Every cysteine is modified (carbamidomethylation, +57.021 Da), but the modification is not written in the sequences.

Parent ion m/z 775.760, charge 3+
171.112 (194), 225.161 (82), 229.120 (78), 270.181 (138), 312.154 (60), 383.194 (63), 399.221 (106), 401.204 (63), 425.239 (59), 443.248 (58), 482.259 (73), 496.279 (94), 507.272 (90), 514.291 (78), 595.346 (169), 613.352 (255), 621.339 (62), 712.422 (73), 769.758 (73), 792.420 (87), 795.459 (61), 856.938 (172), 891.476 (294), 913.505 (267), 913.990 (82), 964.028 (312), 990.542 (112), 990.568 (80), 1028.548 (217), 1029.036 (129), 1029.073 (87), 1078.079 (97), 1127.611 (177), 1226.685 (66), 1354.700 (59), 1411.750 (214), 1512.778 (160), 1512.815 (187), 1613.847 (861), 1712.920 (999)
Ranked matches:
#1 VAVETLVTTGQVHVVGEVTTSAK (firm, 99%)
PTMs: none
Formula: C101H173N27O35
Calculated mass: 2324.2587 Da
Precursor neutral mass: 2324.258 Da
Peak identities:
171.112 (194) b2, 225.161 (82) none, 229.120 (78) VE internal, 270.181 (138) b3, 312.154 (60) none, 383.194 (63) none, 399.221 (106) b4, 401.204 (63) AVET internal, 425.239 (59) none, 443.248 (58) VETL internal, 482.259 (73) b5-H2O, 496.279 (94) none, 507.272 (90) y5, 514.291 (78) none, 595.346 (169) b6-H2O, 613.352 (255) b6, 621.339 (62) none, 712.422 (73) b7, 769.758 (73) precursor-H2O+++, 792.420 (87) y8, 795.459 (61) b8-H2O, 856.938 (172) none, 891.476 (294) y9, 913.505 (267) y18++, 913.990 (82) none, 964.028 (312) y19++, 990.542 (112) y10, 990.568 (80) none, 1028.548 (217) y20++, 1029.036 (129) none, 1029.073 (87) none, 1078.079 (97) y21++, 1127.611 (177) y11, 1226.685 (66) y12, 1354.700 (59) none, 1411.750 (214) y14, 1512.778 (160) none, 1512.815 (187) y15, 1613.847 (861) y16, 1712.920 (999) y17

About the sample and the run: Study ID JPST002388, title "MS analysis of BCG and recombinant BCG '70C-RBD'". Conditions of this sample: organism: Mycobacterium bovis BCG; medium: Sauton medium; extract: SDS-PAGE gel band, in-gel trypsin digest. Proteins were digested with trypsin. MS/MS acquired on TripleTOF 5600.